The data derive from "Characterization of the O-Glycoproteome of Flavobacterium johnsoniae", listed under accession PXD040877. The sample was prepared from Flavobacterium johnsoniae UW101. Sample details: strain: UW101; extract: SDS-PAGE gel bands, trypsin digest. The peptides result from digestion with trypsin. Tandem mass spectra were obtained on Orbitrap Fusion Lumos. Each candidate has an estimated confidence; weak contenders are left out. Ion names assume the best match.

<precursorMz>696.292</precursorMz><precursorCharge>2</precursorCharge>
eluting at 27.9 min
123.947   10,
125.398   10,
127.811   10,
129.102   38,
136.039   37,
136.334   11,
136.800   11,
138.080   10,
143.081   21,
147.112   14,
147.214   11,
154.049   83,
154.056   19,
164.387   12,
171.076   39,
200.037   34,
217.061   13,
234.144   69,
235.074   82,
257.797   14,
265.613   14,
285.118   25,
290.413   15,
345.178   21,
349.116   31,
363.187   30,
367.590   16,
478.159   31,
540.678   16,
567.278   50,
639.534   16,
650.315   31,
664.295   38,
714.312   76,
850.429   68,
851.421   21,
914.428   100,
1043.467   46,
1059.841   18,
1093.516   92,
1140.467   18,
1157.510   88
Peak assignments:
147.11  y1
234.14  y2
363.19  y3
567.28  y5
714.31  y6
914.43  y8
1043.47  y9
1157.51  y10
235.07  b2
349.12  b3
478.16  b4
129.10  y1-H2O
345.18  y3-H2O
650.32  y6-CH4SO
850.43  y8-CH4SO
1093.52  y10-CH4SO
171.08  b2-CH4SO
217.06  b2-H2O
285.12  b3-CH4SO
664.30  prec-CH4SO 2+
Putative IDs:
* SM[Oxidation]NESIM[Oxidation]GFESK (prob. 0.99)
Calculated monoisotopic mass: 1390.5745 Da; Species: Flavobacterium johnsoniae